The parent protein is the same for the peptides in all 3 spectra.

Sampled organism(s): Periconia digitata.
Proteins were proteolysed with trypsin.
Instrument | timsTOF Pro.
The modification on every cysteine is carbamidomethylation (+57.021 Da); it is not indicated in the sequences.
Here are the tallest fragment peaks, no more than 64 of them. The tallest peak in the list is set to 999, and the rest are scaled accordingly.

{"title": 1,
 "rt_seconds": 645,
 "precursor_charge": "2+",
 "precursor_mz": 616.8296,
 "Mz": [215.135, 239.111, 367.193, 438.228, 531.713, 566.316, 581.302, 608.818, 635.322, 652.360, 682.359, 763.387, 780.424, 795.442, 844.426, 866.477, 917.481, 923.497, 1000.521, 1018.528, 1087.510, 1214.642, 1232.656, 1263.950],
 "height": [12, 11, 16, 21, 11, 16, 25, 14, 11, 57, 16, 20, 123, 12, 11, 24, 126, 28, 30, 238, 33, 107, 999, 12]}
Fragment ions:
y3 367.193
y4 438.228
y6 652.360
y7 780.424
y8 917.481
y9 1018.528
y10^2 566.316
b2 215.135
b5 581.302
b6 682.359
b7 795.442
b8 866.477
b9 923.497
y7-NH3 763.387
y9-H2O 1000.521
p 1232.656
Sequences that fit:
1. TITHQTLAGYK, 0.99

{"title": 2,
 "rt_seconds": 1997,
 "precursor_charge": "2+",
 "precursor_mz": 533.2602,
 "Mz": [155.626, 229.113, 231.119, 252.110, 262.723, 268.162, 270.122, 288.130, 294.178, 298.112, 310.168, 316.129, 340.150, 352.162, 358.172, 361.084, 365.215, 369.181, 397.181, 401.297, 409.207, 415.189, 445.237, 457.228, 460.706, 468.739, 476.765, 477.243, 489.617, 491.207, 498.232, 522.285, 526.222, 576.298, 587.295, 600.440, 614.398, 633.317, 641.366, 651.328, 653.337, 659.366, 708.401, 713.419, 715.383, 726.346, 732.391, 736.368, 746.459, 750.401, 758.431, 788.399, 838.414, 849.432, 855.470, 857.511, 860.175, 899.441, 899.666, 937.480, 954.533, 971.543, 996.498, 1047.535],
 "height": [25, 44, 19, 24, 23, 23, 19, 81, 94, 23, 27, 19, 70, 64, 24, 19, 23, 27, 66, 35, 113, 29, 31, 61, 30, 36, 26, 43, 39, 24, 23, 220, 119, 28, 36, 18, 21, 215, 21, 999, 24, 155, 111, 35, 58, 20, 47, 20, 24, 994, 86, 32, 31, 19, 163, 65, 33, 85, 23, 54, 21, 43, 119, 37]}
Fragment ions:
y2 294.178
y3 409.207
y4 522.285
y5 651.328
y6 750.401
y7^2 468.739
b2 316.129
b3 415.189
y5-H2O 633.317
y6-H2O 732.391
b2-H2O 298.112
b3-H2O 397.181
b4-H2O 526.222
a2 288.130
internal-VELD 457.228
Sequences that fit:
1. EWVELDFK, 0.99

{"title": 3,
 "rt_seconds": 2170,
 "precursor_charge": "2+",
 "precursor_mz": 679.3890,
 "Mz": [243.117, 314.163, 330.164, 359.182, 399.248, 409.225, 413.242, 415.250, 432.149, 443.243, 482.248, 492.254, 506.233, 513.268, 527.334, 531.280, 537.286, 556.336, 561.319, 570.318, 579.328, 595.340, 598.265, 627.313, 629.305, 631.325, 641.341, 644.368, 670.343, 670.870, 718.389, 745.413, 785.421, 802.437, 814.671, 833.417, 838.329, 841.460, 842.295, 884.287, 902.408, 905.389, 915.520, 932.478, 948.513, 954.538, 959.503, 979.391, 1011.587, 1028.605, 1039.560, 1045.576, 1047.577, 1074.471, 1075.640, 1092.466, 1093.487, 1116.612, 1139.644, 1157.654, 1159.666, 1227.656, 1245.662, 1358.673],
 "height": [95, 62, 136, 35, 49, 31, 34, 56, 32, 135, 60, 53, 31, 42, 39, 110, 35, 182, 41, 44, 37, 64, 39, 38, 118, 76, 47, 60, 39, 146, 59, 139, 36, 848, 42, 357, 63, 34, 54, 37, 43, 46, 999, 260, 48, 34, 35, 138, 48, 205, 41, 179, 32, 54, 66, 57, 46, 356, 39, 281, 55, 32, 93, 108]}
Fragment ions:
y4 531.280
y5 644.368
y6 745.413
y7 802.437
y8 915.520
y9 1028.605
y10 1157.654
y10^2 579.328
b3 330.164
b4 443.243
b5 556.336
y4-H2O 513.268
y7-NH3 785.421
y9-NH3 1011.587
y10-H2O 1139.644
y10-H2O^2 570.318
b6-H2O 595.340
a4 415.250
p-NH3^2 670.870
Sequences that fit:
1. TVEILGTLENLR, 0.99
Likely interfering peptide: LEALVDSLLEEK, charge 2, m/z 679.87; its peaks: y6 718.389, y7 833.417, b8 841.460, y9 1045.576, y10 1116.612

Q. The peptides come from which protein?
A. Thioesterase domain-containing protein (PDIGIT_LOCUS1465, A0A9W4XQ14).

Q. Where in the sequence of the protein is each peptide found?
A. EWVELDFK (187-194), TITHQTLAGYK (210-220), TVEILGTLENLR (347-358).

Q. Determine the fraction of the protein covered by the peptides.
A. 31 out of 376 residues (8%).